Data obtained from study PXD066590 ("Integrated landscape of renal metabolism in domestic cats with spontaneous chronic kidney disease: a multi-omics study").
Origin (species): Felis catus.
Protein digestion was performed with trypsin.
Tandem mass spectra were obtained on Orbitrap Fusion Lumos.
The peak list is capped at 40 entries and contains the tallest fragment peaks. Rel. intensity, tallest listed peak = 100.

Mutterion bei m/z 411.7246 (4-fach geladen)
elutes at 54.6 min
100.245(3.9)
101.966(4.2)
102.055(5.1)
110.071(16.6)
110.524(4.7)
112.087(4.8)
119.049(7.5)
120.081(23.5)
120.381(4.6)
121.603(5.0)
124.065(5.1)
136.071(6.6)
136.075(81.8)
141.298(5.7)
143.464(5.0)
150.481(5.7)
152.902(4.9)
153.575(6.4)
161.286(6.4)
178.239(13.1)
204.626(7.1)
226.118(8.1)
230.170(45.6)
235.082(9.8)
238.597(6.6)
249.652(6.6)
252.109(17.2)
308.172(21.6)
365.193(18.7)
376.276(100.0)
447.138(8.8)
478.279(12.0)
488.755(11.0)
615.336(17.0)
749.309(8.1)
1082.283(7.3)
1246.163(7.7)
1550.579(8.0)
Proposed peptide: NHLLHVFDEYK[+229.1629] (very strong, 99%)
Chemical formula: C74[13C]4H115N18[15N]O20; Precursor error: +1.4 ppm; Species: Felis catus; Order not fixed by the main ion series: N1-H2, V6-D8, E9-Y10
Peak annotations: 102.055 Imm-E, 110.071 Imm-H, 120.081 Imm-F, 136.075 Imm-Y, 230.170 intact tag, 235.082 b2-NH3, 252.109 b2, 308.172 b5²⁺, 365.193 b3, 376.276 y1, 478.279 b4, 488.755 b8²⁺, 615.336 b5